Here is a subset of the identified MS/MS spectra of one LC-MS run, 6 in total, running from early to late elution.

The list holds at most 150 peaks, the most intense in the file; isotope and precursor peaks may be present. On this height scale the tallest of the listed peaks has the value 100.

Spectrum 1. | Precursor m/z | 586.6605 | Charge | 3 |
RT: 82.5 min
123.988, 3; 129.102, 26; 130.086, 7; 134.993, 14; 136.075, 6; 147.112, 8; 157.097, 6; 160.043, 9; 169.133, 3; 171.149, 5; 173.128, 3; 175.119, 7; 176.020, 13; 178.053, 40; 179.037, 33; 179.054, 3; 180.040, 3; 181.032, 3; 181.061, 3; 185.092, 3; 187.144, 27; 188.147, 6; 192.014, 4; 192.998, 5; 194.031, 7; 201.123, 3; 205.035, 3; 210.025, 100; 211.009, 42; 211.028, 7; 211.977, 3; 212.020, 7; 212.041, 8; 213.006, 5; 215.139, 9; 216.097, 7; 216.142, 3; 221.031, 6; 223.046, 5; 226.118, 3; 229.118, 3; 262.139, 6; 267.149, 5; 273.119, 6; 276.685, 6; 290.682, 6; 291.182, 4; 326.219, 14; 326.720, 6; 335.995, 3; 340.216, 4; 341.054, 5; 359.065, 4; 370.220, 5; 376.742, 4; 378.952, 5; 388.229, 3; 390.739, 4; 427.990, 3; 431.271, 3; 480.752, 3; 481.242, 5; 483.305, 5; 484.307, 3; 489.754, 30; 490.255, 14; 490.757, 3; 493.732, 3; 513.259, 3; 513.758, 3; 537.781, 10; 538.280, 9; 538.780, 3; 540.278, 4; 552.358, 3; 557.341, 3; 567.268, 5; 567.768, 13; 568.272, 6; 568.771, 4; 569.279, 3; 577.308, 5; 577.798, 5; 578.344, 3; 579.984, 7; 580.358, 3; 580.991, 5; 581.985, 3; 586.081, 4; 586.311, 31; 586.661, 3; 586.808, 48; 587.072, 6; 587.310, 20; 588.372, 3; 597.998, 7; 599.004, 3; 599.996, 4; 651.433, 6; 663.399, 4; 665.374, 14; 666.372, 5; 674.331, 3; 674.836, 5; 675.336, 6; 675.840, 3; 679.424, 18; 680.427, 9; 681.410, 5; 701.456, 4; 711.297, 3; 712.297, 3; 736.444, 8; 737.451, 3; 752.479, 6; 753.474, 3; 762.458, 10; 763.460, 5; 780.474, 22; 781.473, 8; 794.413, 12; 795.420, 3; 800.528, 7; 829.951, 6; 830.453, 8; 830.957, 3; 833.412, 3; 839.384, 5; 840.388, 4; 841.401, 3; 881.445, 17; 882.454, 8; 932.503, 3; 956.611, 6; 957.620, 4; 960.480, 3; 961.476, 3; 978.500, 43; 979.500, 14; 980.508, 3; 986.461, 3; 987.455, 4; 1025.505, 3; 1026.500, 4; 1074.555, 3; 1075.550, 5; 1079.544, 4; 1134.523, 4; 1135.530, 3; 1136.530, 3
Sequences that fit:
* VGGRIPVTPSESFQKR	0.99
Chemical formula: C77H128N24O23
Mass error: +0.7 ppm
Matched intensity: 31%
Observed mass: 1756.960 Da
Stretches of unproven order: G3-R4, Q14-K15
Fragment ions:
y8 978.50
y8^2 489.75
a2 129.10
b8 780.47
b7 679.42
y7 881.45
y8 13C 979.50
y5 665.37
y8^2 13C 490.26
y6 794.41
b8-18 762.46
b7 13C 680.43
y15^2 13C 830.45
b8 13C 781.47
y7 13C 882.45
y1 175.12
y15^2 829.95
a7 651.43
b6^2 290.68
a8 752.48
b2 157.10
b5 483.31
y8-17^2 481.24
y5 13C 666.37
b4 370.22
b8-18 13C 763.46
b6^2 13C 291.18
b8^2 390.74
y9^2 540.28
y9 1079.54
b7^2 340.22
y8 13C2 980.51
y3 431.27
y8-18^2 480.75
y4 578.34
b6 580.36
parent^3 586.66
y8-18 960.48
y8^2 13C2 490.76
a6 552.36
y8-18 13C 961.48
b5 13C 484.31
y6 13C 795.42
y15^2 13C2 830.96

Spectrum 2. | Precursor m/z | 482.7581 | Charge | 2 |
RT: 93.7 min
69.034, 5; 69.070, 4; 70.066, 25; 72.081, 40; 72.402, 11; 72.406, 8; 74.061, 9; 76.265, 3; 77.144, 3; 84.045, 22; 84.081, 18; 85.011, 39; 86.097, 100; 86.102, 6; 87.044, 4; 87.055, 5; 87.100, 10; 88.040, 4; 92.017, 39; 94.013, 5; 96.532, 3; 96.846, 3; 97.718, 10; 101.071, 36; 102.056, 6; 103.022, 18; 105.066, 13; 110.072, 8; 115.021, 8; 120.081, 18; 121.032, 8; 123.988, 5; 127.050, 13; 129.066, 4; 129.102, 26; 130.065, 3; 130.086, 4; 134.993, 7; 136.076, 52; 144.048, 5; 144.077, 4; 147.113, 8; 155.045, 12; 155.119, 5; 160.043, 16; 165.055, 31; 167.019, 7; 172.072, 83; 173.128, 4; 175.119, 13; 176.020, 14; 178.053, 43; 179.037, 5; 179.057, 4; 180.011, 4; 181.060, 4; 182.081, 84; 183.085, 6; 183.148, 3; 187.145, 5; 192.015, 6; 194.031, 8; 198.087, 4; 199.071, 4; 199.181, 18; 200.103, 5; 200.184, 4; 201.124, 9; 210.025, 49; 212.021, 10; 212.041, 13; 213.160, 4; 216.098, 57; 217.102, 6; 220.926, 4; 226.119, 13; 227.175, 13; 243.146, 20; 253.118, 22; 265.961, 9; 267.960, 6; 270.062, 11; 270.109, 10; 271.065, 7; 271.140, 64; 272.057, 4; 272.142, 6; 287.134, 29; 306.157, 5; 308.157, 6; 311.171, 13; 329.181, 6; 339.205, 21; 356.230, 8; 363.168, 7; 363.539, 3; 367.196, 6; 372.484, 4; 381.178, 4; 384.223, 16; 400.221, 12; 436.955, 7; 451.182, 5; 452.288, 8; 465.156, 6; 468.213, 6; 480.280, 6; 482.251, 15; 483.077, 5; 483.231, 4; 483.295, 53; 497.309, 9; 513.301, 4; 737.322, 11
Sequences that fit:
* GNVILSQAY	0.99
Chemical formula: C43H69N11O14
Mass error: -0.9 ppm
Matched intensity: 42%
Observed mass: 963.502 Da
Stretches of unproven order: G1-N2
Fragment ions:
immonium L/I 86.10
y1 182.08
b2 172.07
b3 271.14
immonium Y 136.08
immonium V 72.08
immonium Q 101.07
int(SQA) 287.13
immonium Q-17 84.05
y2 253.12
a3 243.15
b4 384.22
int(LSQ-18) 311.17
int(LSQA) 400.22
b2-17 155.05
b5 497.31
a4 356.23
y3-18 363.17
int(LSQ) 329.18
b5-17 480.28
b3 13C 272.14
y4 468.21
b4-17 367.20
y1 13C 183.09
immonium N 87.06
y4-17 451.18
y3 381.18
a2 144.08

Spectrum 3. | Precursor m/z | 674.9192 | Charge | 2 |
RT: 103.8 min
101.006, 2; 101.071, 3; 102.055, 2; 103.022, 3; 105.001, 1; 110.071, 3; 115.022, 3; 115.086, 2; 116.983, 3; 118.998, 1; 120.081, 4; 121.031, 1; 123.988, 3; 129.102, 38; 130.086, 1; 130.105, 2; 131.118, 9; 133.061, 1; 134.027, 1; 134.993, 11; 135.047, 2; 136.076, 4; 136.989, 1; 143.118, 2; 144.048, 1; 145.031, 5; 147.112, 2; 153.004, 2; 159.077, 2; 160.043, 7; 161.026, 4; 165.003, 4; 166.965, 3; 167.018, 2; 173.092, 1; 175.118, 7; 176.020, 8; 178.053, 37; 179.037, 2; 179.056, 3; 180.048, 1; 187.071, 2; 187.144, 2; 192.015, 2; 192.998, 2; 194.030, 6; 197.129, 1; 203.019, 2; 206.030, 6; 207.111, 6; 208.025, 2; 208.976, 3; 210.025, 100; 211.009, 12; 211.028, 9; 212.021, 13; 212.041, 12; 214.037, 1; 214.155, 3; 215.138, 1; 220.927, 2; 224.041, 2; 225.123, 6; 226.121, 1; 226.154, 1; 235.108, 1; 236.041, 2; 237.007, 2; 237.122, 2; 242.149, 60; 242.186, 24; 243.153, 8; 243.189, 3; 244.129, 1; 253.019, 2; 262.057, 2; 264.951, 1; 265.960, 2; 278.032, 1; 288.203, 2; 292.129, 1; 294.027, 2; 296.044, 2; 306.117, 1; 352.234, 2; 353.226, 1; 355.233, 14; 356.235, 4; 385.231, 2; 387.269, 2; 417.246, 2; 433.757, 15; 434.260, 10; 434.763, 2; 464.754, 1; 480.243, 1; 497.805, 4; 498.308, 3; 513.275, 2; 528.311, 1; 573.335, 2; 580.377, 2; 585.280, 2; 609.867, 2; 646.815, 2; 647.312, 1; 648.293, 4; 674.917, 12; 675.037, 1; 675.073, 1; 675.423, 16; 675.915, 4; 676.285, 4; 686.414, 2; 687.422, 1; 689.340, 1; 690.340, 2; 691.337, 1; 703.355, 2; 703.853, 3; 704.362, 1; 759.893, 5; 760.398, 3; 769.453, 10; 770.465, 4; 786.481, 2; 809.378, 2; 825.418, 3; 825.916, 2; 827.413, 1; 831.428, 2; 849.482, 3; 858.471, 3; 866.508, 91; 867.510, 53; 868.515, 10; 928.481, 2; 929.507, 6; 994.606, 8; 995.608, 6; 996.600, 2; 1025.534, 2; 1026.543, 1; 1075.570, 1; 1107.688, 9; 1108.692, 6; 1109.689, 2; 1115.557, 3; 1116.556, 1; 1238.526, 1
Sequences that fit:
* LQLKPPVGELVR	0.99
Chemical formula: C62H109N17O16
Mass error: +0.0 ppm
Matched intensity: 42%
Observed mass: 1347.824 Da
Stretches of unproven order: L1-Q2, P6-V7, G8-E9, L10-V11
Fragment ions:
y8 866.51
b2 242.15
y8 13C 867.51
parent^2 13C 675.42
y8^2 433.76
b3 355.23
parent^2 674.92
y7 769.45
y8 13C2 868.52
y8^2 13C 434.26
y10 1107.69
y9 994.61
b2 13C 243.15
y1 175.12
y10 13C 1108.69
b2-17 225.12
y9 13C 995.61
y9^2 497.81
b3 13C 356.24
a2 214.16
y8-17 849.48
y9^2 13C 498.31
immonium Q 101.07
y11-17^2 609.87
y7^2 385.23
b5 580.38
immonium E 102.06
y10 13C2 1109.69
y8^2 13C2 434.76
y5 573.34
y3 387.27
int(PPVGE) 480.24

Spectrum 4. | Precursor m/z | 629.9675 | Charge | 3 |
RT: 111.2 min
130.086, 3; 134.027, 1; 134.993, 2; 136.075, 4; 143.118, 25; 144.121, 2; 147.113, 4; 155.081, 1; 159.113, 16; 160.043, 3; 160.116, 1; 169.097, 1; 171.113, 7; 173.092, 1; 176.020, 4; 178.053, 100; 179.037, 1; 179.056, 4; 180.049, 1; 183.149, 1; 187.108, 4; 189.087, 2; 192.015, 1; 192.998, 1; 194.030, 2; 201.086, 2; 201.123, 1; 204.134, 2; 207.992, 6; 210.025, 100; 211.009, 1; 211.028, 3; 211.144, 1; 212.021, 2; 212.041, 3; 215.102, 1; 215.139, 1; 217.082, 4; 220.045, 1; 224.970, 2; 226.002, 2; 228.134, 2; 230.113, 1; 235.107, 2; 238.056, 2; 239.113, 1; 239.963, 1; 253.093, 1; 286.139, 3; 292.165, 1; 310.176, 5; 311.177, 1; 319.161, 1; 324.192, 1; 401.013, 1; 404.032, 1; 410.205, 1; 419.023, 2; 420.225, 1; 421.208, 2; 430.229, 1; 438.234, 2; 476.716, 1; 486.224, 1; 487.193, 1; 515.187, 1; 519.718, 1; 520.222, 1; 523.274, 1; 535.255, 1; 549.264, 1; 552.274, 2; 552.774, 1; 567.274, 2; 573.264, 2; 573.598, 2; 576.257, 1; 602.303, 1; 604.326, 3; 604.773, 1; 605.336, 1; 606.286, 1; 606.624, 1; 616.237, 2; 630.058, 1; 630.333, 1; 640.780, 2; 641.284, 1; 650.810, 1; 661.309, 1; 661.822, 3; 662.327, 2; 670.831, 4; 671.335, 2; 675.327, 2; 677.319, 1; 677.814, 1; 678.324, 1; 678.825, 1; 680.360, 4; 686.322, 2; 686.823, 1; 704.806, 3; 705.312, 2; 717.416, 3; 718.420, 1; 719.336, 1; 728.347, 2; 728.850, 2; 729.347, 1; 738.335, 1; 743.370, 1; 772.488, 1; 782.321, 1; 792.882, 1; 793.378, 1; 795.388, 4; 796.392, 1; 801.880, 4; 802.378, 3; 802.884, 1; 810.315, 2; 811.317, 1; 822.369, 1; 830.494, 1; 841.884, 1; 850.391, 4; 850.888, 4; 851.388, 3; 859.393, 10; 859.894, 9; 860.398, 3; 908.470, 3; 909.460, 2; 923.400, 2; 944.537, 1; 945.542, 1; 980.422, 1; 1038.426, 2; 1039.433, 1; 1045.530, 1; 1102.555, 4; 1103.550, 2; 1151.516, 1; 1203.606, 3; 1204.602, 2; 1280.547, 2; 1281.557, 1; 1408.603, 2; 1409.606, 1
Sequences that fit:
* AVDFDHTGHLDLEQYK	0.99
Chemical formula: C84H122N22O28
Mass error: +0.4 ppm
Matched intensity: 31%
Observed mass: 1886.881 Da
Stretches of unproven order: none
Fragment ions:
a2 143.12
y14^2 859.39
y14^2 13C 859.89
b2 171.11
y2 310.18
y13^2 801.88
y1 147.11
y6 795.39
y14-18^2 850.39
y5 680.36
y11^2 670.83
y14-18^2 13C 850.89
immonium Y 136.08
y9 1102.56
b3 286.14
y7 908.47
y14^2 13C2 860.40
y11-18^2 661.82
y1-17 130.09
y10 1203.61
y13^2 13C 802.38
y14-18^2 13C2 851.39
y14^3 573.26
y11^2 13C 671.34
y4 567.27
y12^2 13C 728.85
y9 13C 1103.55
y12^2 728.35
y3-17 421.21
y14^3 13C 573.60
y11-18^2 13C 662.33
y3 438.23
a2 13C 144.12
y10 13C 1204.60
y13^2 13C2 802.88
y6 13C 796.39
y3-18 420.23
y8 1045.53
y15^3 13C 606.62
int(DFDH) 515.19
b11^2 604.77
y13-18^2 792.88
y13-18^2 13C 793.38
y15^3 606.29
y12-18^2 719.34
b12^2 661.31
y10^2 602.30
y2-18 292.17
y12^2 13C2 729.35
y2 13C 311.18
y4-18 549.26
b9 980.42

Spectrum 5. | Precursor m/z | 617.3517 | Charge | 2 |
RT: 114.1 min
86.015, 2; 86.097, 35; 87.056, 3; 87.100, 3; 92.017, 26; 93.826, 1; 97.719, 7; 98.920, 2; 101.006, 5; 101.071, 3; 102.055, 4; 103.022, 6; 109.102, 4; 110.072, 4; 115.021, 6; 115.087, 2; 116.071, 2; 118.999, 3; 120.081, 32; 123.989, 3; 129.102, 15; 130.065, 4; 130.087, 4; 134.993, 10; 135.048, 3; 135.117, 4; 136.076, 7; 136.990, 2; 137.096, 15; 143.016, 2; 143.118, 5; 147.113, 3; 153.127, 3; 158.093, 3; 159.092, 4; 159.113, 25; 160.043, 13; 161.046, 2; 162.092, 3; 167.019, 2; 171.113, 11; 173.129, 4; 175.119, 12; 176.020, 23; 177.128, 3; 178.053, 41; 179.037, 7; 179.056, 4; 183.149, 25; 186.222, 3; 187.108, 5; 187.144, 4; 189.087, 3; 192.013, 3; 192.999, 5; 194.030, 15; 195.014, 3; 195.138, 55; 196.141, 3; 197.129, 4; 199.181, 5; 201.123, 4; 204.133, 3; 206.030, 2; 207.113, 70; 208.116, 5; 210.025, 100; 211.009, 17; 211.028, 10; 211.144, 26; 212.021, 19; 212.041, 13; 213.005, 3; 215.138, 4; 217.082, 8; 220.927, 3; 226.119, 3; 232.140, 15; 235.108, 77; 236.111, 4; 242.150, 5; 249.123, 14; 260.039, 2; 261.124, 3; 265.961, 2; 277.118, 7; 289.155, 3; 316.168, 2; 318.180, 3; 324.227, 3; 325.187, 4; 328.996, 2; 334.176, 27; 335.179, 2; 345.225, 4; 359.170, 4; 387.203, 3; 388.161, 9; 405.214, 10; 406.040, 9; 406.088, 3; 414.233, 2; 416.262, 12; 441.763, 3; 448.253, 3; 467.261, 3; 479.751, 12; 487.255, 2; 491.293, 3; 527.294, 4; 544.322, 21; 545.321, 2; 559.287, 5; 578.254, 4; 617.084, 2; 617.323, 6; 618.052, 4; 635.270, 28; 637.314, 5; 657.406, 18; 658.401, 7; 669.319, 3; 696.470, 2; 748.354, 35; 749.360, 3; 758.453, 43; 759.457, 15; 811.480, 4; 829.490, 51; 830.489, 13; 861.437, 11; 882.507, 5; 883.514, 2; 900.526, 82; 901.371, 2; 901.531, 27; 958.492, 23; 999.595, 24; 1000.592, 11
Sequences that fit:
* SFVAATIQAIGR	0.99
Chemical formula: C55H92N16O16
Mass error: +0.9 ppm
Matched intensity: 45%
Observed mass: 1232.689 Da
Stretches of unproven order: S1-F2
Fragment ions:
y9 900.53
b2 235.11
a2 207.11
y8 829.49
y7 758.45
immonium L/I 86.10
immonium F 120.08
y9 13C 901.53
b3 334.18
y10 999.60
y5 544.32
y6 657.41
y2 232.14
y7 13C 759.46
y8 13C 830.49
y4 416.26
y1 175.12
y10 13C 1000.59
int(VA) 171.11
b4 405.21
int(IQ) 242.15
b6-18 559.29
int(VA-28) 143.12
a2 13C 208.12
y5-17 527.29
y3 345.23
b2 13C 236.11
int(TI-18) 197.13
y8-18 811.48
int(TI) 215.14
int(TI-28) 187.14
y9-18^2 441.76
b4-18 387.20
immonium Q 101.07
y10-18^2 491.29
immonium L/I 13C 87.10
y1-17 158.09
int(FVA) 318.18
int(ATIQ) 414.23
b3 13C 335.18
b3-18 316.17
y5 13C 545.32
Probably co-isolated: FEPLIGGC[Carbamidomethyl]WR/2 at m/z 617.81, with b2 277.12, b4 487.26, y4 578.25, y5 635.27, y6 748.35, y7 861.44, y8 958.49

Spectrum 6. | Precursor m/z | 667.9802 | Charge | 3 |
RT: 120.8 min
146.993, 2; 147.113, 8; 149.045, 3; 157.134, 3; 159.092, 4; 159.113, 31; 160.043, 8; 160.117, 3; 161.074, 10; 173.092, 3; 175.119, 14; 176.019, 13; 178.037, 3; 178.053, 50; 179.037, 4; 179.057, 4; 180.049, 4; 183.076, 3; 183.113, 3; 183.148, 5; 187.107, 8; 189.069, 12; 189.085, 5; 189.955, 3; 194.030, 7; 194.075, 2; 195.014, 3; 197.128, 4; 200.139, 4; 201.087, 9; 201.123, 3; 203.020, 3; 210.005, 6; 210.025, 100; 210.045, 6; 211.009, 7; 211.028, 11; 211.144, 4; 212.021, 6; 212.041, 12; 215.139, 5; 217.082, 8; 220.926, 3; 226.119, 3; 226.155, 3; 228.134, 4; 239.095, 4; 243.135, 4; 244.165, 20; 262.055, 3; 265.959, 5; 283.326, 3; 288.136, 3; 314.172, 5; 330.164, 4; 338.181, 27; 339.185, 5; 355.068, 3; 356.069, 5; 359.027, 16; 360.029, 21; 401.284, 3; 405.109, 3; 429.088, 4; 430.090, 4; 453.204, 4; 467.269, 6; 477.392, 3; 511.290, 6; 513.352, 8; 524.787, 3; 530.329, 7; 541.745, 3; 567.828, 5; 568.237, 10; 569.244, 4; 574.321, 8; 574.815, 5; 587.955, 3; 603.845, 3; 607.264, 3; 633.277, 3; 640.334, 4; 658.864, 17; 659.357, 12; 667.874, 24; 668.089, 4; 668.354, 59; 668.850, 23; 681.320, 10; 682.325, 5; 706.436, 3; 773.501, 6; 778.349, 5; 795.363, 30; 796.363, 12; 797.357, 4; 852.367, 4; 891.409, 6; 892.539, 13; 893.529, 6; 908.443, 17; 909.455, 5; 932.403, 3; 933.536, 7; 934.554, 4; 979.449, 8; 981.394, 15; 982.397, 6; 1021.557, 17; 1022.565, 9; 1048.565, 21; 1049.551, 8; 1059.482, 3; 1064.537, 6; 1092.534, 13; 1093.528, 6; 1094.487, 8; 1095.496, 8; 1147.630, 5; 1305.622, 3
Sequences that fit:
* VKC[Carbamidomethyl]DEYGEIINLDDYR	0.99
Chemical formula: C86H132N22O31S
Mass error: +1.9 ppm
Matched intensity: 18%
Observed mass: 2000.919 Da
Stretches of unproven order: V1-G7
Fragment ions:
y6 795.36
y2 338.18
y7 908.44
b8 981.39
y1 175.12
y6 13C 796.36
y5 681.32
y4 568.24
b9 1094.49
b9 13C 1095.50
y7-17 891.41
b8 13C 982.40
y6-17 778.35
y2 13C 339.19
y5 13C 682.33
y3 453.20
b7 852.37
b2-17 211.14
y4 13C 569.24
Probably co-isolated: GMVDC[Carbamidomethyl]FIRIPK/2 at m/z 668.35, with y1 147.11, b2 189.07, y2 244.17, b3 288.14, y4 513.35, y6 773.50, y7 933.54, b8 979.45, y8 1048.57, b9 1092.53, y9 1147.63

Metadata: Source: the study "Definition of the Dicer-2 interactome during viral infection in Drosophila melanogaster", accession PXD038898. Organism(s): Drosophila melanogaster. The study maps in vivo protein partners of Dicer-2 in adult fruit flies by anti-GFP immunoprecipitation and mass spectrometry. Dicer-2 null flies complemented with wild-type, helicase-mutant or RNase III-mutant GFP::Dicer-2 were compared with control lines (wild-type and GFP-expressing) after mock (TRIS) or Drosophila C virus injection, in triplicate. Recorded for this sample: material: whole adult flies; extract: anti-GFP immunoprecipitate. Cleaved with trypsin. The instrument used was Q Exactive.